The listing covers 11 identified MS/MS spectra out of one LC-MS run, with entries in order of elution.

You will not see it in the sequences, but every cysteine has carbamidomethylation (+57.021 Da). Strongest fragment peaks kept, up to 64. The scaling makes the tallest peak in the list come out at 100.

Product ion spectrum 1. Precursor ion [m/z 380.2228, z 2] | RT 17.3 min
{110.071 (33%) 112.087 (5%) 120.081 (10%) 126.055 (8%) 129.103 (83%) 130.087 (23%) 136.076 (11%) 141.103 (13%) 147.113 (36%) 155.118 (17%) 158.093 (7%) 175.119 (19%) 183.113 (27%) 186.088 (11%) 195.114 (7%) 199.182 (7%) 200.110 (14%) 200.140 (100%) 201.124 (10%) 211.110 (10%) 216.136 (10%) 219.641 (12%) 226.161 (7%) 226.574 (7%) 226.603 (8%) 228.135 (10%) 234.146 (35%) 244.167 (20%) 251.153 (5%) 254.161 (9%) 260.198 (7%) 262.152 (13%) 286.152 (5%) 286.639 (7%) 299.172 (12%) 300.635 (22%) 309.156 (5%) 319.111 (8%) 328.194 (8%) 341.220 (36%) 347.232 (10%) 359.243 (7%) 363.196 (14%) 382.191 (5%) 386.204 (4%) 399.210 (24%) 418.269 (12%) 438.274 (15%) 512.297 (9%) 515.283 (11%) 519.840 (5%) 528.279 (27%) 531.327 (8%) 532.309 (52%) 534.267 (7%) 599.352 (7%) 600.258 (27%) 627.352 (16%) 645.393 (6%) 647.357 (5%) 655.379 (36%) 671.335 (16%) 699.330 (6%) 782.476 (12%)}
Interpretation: NINALSK
Confidence in the match: firm
Not ruled out: n/a
Ion assignments: y1-H2O+ = 129.103, y1-NH3+ = 130.087, y1+ = 147.113, a2+ = 200.140, y4-NH3++ = 201.124, b2-NH3+ = 211.110, y2-H2O+ = 216.136, b2+ = 228.135, y2+ = 234.146, int. INA = 299.172, y3+ = 347.232, int. NALS = 386.204, y4+ = 418.269, y5-NH3+ = 515.283, y5+ = 532.309, y6+ = 645.393

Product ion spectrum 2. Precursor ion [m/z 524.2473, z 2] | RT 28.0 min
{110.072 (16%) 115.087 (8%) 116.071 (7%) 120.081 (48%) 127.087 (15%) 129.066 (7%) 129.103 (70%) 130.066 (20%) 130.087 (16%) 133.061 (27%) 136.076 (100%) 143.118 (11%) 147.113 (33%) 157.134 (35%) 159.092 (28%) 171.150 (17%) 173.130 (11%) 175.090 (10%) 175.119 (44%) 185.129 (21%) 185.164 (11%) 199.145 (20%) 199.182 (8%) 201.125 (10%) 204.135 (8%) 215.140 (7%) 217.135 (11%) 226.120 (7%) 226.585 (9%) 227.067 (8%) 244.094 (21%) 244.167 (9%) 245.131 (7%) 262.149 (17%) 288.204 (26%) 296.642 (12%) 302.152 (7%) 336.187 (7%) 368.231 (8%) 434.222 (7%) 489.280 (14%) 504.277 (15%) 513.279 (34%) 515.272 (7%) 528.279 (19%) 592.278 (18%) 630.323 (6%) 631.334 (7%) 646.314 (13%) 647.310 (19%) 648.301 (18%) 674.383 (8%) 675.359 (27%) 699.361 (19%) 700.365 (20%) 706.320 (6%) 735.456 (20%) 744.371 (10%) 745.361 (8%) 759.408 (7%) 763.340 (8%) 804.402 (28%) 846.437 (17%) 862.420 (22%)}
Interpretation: DQEWNISR
Confidence in the match: firm
Not ruled out: n/a
Ion assignments: imm(W) = 159.092, y1+ = 175.119, b2-NH3+ = 227.067, b2+ = 244.094, y2+ = 262.149, y4+ = 489.280, y5+ = 675.359, y6+ = 804.402

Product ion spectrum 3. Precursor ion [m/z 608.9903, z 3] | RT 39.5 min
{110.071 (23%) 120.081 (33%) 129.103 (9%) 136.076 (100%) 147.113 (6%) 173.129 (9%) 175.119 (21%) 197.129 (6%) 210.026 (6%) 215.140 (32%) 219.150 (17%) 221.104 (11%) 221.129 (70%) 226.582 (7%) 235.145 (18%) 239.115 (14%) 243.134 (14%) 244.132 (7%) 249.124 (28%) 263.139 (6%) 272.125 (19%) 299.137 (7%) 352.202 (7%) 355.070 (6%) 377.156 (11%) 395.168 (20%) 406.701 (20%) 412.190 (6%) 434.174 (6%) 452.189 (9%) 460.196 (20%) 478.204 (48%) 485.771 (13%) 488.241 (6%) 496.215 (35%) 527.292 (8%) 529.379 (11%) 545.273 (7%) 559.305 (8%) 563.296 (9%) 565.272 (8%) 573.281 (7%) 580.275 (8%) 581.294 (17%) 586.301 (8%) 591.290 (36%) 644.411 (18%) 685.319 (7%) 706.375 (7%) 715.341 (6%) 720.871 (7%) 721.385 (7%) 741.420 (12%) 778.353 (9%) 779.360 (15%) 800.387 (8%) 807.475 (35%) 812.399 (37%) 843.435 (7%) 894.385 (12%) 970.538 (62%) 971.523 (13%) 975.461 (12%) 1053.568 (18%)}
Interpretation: DGVLGTASAPIHTISTER
Confidence in the match: good
Not ruled out: n/a
Ion assignments: imm(H) = 110.071, y1+ = 175.119, a3+ = 244.132, b3+ = 272.125, y9++ = 527.292, y6+ = 706.375, y14++ = 720.871, y7+ = 843.435, y9+ = 1053.568

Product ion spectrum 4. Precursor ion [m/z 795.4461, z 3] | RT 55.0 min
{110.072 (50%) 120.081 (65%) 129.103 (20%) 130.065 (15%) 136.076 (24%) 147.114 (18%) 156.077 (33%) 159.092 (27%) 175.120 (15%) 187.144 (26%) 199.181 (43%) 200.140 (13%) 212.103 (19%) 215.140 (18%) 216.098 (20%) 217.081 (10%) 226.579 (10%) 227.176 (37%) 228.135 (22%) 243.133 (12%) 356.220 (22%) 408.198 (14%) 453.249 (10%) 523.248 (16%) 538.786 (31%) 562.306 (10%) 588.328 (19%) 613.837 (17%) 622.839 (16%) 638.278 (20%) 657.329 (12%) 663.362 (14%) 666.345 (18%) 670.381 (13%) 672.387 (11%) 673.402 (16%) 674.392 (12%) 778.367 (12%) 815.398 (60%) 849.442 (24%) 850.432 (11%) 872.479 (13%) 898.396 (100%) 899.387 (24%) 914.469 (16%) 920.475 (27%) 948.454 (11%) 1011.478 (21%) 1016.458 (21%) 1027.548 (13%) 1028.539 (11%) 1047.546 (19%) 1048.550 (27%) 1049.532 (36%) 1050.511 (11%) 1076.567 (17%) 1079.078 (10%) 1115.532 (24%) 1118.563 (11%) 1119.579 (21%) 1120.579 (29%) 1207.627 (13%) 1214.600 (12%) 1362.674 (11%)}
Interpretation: LNSVVGHLLHSSILVPYHGWR
Confidence in the match: good
Not ruled out: n/a
Ion assignments: imm(H) = 110.072, imm(Y) = 136.076, imm(W) = 159.092, y1+ = 175.120, a2+ = 200.140, b2+ = 228.135, y6++ = 408.198, y9-NH3++ = 562.306, b12-H2O++ = 613.837, b12++ = 622.839, b13-H2O++ = 670.381, y6+ = 815.398, y7+ = 914.469, y8+ = 1027.548, y19++ = 1079.078

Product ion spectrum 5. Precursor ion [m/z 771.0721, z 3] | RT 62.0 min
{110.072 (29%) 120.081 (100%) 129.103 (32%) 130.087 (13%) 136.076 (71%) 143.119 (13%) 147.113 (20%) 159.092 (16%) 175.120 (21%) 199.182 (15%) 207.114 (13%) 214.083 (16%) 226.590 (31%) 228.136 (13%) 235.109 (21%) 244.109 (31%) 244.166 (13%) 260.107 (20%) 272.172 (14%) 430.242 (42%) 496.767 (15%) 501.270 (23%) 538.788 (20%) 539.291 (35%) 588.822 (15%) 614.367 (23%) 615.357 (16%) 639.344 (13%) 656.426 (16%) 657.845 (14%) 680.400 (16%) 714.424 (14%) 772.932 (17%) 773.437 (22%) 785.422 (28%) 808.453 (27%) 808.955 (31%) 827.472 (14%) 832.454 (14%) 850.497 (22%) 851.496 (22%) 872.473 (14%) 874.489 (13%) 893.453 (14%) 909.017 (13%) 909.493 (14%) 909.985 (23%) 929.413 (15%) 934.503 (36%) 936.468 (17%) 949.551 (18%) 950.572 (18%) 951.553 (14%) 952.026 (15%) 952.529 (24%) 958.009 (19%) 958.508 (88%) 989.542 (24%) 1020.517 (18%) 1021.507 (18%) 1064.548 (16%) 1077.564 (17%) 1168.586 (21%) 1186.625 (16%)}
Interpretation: AATHEAALQVALAQMEYQLPR
Confidence in the match: good
Not ruled out: n/a
Ion assignments: imm(H) = 110.072, imm(Y) = 136.076, y1+ = 175.120, y2+ = 272.172, b10++ = 496.767, b12++ = 588.822, b9+ = 893.453, y7+ = 936.468, b19++ = 1020.517

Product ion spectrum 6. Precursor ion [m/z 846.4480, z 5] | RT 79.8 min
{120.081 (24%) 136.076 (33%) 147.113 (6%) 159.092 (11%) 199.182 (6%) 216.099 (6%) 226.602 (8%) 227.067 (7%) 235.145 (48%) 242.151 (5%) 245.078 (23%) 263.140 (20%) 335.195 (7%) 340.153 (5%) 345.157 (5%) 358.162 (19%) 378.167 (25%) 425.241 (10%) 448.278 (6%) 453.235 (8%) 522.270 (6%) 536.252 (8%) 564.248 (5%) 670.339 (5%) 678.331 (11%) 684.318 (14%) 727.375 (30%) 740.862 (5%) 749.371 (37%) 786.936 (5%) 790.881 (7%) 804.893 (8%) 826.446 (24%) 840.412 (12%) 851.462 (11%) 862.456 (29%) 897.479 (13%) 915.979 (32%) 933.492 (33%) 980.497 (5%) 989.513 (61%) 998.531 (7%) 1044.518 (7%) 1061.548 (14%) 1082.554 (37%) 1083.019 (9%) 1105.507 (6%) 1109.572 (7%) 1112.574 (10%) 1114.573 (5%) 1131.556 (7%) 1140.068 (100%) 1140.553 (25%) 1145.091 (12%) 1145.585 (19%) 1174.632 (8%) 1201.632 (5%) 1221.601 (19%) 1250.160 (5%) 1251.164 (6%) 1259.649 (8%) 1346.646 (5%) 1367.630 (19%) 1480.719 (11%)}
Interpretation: EDLIASLTVNDKGDLLNASYYHIVNPLFNTAVGAEVSHK
Confidence in the match: good
Not ruled out: n/a
Ion assignments: imm(F) = 120.081, imm(Y) = 136.076, y1+ = 147.113, b2-H2O+ = 227.067, b2+ = 245.078, b3-H2O+ = 340.153, b3+ = 358.162, b4-H2O+ = 453.235, y7+ = 727.375, y8+ = 826.446, y9+ = 897.479, y10+ = 998.531, y11+ = 1112.574, b21-NH3++ = 1140.068, y12+ = 1259.649

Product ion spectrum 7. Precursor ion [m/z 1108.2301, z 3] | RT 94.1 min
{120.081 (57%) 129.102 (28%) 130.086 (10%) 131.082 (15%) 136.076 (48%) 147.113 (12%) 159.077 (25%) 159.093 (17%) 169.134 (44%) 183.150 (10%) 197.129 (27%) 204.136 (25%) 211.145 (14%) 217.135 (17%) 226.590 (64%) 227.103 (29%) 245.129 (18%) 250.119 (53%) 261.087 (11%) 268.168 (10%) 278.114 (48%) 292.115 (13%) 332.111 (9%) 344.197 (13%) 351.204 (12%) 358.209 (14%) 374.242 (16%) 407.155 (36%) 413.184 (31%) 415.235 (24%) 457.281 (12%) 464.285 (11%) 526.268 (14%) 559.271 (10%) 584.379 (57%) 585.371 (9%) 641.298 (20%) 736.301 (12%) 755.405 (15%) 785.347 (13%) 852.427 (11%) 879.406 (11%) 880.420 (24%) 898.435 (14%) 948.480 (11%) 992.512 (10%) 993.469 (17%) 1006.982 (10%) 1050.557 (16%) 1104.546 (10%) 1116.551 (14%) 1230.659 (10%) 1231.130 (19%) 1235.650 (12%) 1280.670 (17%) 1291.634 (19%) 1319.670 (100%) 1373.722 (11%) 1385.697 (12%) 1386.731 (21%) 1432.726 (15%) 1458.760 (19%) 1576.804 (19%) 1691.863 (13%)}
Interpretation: NYEPFIVVETIGDKLSGSSGFNNVAGYIFGK
Confidence in the match: good
Not ruled out: n/a
Ion assignments: imm(F) = 120.081, y1-H2O+ = 129.102, y1-NH3+ = 130.086, imm(Y) = 136.076, y1+ = 147.113, y2+ = 204.136, a2+ = 250.119, b2-NH3+ = 261.087, b2+ = 278.114, y3+ = 351.204, int. PFI = 358.209, b3+ = 407.155, int. PFIV = 457.281, y4+ = 464.285, y7+ = 755.405, y22++ = 1116.551, y28++ = 1458.760

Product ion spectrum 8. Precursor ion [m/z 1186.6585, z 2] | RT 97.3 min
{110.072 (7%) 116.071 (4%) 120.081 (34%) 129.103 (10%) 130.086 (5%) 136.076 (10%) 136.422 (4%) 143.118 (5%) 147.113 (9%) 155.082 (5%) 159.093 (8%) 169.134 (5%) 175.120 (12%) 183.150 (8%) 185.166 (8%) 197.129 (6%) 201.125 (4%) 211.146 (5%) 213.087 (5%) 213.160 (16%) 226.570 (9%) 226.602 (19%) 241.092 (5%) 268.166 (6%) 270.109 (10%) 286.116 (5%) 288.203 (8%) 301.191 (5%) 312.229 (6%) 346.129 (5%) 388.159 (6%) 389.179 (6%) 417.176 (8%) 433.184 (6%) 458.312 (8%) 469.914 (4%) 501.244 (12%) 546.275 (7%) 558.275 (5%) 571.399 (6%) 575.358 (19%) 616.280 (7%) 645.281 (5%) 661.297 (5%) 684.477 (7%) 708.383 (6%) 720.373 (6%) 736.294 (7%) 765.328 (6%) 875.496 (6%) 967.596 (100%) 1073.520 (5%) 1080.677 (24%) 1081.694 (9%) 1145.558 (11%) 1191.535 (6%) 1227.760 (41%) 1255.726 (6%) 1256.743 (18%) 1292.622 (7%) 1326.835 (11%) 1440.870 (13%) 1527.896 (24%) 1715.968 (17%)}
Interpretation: VLVSEEGMSNVFLPGELIGLLR
Confidence in the match: firm
Not ruled out: n/a
Ion assignments: imm(F) = 120.081, int. PG = 155.082, y1+ = 175.120, int. LP-CO = 183.150, a2+ = 185.166, int. LP = 211.146, b2+ = 213.160, int. LPG = 268.166, y2+ = 288.203, b3+ = 312.229, int. SEE = 346.129, y4+ = 458.312, y5+ = 571.399, y6+ = 684.477, y9+ = 967.596, y10+ = 1080.677, b11+ = 1145.558, y11+ = 1227.760, b12+ = 1292.622, y12+ = 1326.835, y13+ = 1440.870, y14+ = 1527.896, y16+ = 1715.968

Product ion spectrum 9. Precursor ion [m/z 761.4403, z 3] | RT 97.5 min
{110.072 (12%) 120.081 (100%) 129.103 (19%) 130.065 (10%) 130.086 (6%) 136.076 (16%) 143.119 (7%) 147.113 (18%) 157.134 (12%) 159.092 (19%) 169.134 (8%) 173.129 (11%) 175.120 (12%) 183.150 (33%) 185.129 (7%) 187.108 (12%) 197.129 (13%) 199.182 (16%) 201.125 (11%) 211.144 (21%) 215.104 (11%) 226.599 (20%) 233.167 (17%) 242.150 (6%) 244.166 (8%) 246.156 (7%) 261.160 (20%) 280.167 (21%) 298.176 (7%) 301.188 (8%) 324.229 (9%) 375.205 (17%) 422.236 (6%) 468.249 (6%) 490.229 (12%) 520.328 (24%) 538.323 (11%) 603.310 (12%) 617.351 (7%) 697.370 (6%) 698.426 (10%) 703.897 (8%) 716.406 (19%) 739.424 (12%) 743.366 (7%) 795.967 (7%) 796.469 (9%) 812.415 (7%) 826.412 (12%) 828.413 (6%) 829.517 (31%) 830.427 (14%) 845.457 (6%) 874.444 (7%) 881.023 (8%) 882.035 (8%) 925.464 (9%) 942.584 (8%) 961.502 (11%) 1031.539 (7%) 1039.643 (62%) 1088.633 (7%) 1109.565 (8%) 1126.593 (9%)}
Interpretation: IFNLGNTSPVTVPILVDILEK
Confidence in the match: good
Not ruled out: n/a
Ion assignments: imm(F) = 120.081, y1-H2O+ = 129.103, y1-NH3+ = 130.086, y1+ = 147.113, a2+ = 233.167, b2+ = 261.160, int. PVT-H2O = 280.167, int. PVT = 298.176, int. PIL = 324.229, b3+ = 375.205, y9++ = 520.328, int. PILVD = 538.323, y5+ = 617.351, y6+ = 716.406, b7-NH3+ = 743.366, y7+ = 829.517, y8+ = 942.584, y9+ = 1039.643, b11-H2O+ = 1126.593

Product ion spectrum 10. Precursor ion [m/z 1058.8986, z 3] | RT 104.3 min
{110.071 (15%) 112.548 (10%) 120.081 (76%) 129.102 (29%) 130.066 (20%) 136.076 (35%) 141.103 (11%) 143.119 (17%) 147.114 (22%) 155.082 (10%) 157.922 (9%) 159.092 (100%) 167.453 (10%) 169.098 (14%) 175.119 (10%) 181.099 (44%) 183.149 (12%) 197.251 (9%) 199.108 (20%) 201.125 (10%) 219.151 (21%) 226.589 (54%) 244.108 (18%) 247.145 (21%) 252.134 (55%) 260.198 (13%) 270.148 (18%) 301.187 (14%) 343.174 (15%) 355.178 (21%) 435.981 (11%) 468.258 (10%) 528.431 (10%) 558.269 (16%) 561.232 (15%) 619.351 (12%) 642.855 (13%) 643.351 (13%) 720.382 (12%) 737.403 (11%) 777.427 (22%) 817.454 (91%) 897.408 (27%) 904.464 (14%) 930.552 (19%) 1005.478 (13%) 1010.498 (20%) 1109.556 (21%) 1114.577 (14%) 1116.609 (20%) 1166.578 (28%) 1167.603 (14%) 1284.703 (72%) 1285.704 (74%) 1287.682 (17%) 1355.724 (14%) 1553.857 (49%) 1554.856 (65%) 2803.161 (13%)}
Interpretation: VFETGEYALVGWVGIPTAPAWLPTDMLIK
Confidence in the match: firm
Not ruled out: n/a
Ion assignments: imm(F) = 120.081, y1-H2O+ = 129.102, imm(Y) = 136.076, int. AP-CO = 141.103, y1+ = 147.114, imm(W) = 159.092, int. AP = 169.098, int. PT-H2O = 181.099, int. PT = 199.108, a2+ = 219.151, int. GW = 244.108, b2+ = 247.145, int. PTA-H2O = 252.134, y2+ = 260.198, int. PTA = 270.148, int. PAW = 355.178, y5+ = 619.351, y11++ = 642.855, y14++ = 777.427, y7+ = 817.454, b8+ = 897.408, b9+ = 1010.498, b10+ = 1109.556, y9+ = 1116.609, b11+ = 1166.578, y11+ = 1284.703, y11+ isotope = 1285.704, y12+ = 1355.724, y14+ = 1553.857, y14+ isotope = 1554.856

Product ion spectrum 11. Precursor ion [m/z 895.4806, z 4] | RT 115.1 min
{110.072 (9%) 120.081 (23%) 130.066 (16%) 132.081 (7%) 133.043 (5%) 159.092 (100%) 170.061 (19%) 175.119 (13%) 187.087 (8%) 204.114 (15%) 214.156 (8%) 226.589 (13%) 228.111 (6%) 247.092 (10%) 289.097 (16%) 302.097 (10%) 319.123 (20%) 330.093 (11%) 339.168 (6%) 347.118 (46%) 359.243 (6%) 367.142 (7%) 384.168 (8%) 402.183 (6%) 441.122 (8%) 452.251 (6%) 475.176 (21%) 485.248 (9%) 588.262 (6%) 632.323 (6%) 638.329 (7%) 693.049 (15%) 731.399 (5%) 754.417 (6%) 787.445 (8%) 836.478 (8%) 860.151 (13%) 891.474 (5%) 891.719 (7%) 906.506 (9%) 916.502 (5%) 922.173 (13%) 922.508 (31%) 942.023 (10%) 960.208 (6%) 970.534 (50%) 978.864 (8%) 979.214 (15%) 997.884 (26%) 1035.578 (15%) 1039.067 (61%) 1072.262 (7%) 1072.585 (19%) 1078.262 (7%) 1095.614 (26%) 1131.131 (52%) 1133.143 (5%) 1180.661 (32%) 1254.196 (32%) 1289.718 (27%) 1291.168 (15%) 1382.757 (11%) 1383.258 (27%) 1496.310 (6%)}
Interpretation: WCQLGGLWAFVALHGAFALIGFMLRQFELAR
Confidence in the match: firm
Not ruled out: n/a
Ion assignments: imm(H) = 110.072, imm(F) = 120.081, imm(C(cam)) = 133.043, imm(W) = 159.092, y1+ = 175.119, int. CQ = 289.097, a2+ = 319.123, b2+ = 347.118, y3+ = 359.243, int. CQL = 402.183, b3+ = 475.176, b4+ = 588.262, y18+++ = 693.049, y20+++ = 754.417, y21+++ = 787.445, y22+++ = 836.478, y23+++ = 860.151, y15++ = 906.506, y24+++ = 922.173, y24+++ isotope = 922.508, y16++ = 942.023, y17++ = 970.534, y26+++ = 978.864, y27+++ = 997.884, y28+++ = 1035.578, y18++ = 1039.067, y29+++ = 1078.262, y19++ = 1095.614, y20++ = 1131.131, y21++ = 1180.661, y22++ = 1254.196, y23++ = 1289.718, y24++ = 1382.757, y24++ isotope = 1383.258, y27++ = 1496.310

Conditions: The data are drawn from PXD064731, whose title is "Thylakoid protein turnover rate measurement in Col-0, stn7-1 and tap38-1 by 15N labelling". The sample was sourced from Arabidopsis thaliana. The sample: strain: Col-0; genotype: wild type; treatment: 15N metabolic labelling. Protease: trypsin. Fragmentation was carried out by HCD, with Orbitrap Exploris 240 as the instrument.